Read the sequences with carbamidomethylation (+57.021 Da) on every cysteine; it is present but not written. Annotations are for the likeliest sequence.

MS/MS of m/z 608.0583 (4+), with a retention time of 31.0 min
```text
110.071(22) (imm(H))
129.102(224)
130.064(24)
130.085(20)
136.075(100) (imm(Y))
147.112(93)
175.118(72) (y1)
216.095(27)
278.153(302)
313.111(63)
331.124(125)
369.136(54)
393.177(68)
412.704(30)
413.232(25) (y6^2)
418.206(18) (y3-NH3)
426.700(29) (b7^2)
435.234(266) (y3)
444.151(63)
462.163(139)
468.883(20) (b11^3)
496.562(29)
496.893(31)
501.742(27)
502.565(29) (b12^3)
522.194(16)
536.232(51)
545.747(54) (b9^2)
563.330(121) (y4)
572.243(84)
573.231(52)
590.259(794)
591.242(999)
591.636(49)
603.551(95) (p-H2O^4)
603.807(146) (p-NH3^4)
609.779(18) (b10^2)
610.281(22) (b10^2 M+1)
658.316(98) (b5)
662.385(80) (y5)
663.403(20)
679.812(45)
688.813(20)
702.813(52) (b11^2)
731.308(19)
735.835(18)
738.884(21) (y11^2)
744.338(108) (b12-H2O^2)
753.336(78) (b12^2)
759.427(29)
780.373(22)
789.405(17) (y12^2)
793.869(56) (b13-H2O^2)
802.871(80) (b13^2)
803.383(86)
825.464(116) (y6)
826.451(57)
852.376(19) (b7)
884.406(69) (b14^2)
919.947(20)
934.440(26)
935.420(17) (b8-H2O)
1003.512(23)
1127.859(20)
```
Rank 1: KREEDGHTHQWTVYVKPYR, 0.99
Mods: none
Calculated monoisotopic mass: 2428.2036 Da
Matched intensity: 33%
Species: Homo sapiens
Precursor neutral mass: 2428.204 Da
Residues the ladder does not order: K1-D5, G6-H7, P17-Y18

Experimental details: The sample was sourced from Homo sapiens. Enzymatic digestion was performed using trypsin. Fragmented by HCD.